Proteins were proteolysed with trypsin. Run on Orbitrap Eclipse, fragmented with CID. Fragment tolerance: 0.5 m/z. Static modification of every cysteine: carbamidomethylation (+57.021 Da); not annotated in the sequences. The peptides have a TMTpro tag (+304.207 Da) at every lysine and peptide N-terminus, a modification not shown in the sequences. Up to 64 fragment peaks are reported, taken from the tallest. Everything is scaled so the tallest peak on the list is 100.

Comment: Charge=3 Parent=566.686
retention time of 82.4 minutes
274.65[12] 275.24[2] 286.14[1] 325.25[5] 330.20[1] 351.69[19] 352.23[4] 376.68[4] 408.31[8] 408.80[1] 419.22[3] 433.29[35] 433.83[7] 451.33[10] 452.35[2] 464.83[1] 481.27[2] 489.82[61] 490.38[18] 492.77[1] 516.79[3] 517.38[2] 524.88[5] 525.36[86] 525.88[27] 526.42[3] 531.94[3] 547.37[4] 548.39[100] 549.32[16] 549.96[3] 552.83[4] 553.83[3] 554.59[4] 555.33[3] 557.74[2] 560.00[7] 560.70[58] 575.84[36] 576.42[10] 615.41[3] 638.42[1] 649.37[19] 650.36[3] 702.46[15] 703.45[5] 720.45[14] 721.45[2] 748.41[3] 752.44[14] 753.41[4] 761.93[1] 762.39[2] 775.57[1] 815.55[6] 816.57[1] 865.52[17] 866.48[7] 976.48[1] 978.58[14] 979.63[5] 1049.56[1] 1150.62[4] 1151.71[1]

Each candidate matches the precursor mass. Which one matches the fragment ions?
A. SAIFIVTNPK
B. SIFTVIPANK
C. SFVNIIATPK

Best fit: C
Totals of matched b and y ions: 5 for A, 2 for B and 12 for C.

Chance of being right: 99%
Ion assignments: [(274.65, "y(2)++"), (325.25, "y(3)++"), (408.31, "y(5)-H2O++"), (433.29, "b(5)++ or y(1)-H2O"), (451.33, "y(1)"), (452.35, "y(1) iso1"), (489.82, "b(6)++"), (525.36, "b(7)++"), (548.39, "y(2)"), (549.32, "y(2) iso1"), (560.70, "precursor-H2O+++"), (575.84, "b(8)++"), (615.41, "b(9)-H2O++"), (638.42, "b(3)"), (649.37, "y(3)"), (650.36, "y(3) iso1"), (702.46, "y(4)-H2O"), (720.45, "y(4)"), (721.45, "y(4) iso1"), (752.44, "b(4)"), (753.41, "b(4) iso1"), (815.55, "y(5)-H2O"), (816.57, "y(5)-H2O iso1"), (865.52, "b(5)"), (866.48, "b(5) iso1"), (978.58, "b(6)"), (979.63, "b(6) iso1"), (1150.62, "b(8)"), (1151.71, "b(8) iso1")]